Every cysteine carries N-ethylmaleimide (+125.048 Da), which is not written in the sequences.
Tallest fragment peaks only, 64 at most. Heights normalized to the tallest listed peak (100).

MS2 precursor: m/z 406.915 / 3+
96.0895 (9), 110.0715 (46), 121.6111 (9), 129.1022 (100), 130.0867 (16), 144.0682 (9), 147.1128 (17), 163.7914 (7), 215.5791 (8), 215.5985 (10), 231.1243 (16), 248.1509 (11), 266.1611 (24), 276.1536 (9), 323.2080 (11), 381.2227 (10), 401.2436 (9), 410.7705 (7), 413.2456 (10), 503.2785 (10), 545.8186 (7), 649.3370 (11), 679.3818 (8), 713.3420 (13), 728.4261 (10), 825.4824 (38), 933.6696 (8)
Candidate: KHKPPKVQEK [firm, 99%]
Modified residues: none
Formula: C55H95N17O14
Matched intensity: 72%
Bond coverage: 7 of 9
Protein match: Actinin alpha 2 (Actn2, A0A8I6ARF4)
Precursor neutral mass: 1217.723 Da
Residues the ladder does not order: P5-K6, V7-Q8
Annotation: y1-H2O at 129.10; imm. H at 110.07; y7 at 825.48; b2 at 266.16; y1 at 147.11; y1-NH3 at 130.09; int. KPP at 323.21; b2-H2O at 248.15; y6 at 728.43; y7 2+ at 413.25; y4 at 503.28; y2 at 276.15; parent-NH3 3+ at 401.24; y9 2+ at 545.82

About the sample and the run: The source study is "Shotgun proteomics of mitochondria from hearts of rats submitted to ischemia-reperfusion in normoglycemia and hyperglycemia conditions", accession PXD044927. Source species: Rattus norvegicus. Sample details: material: cardiac mitochondria; treatment: ex vivo ischemia-reperfusion; medium: hyperglycemic Krebs-Henseleit buffer. Proteins were cut into peptides with trypsin. Note that the instrument was Q Exactive HF.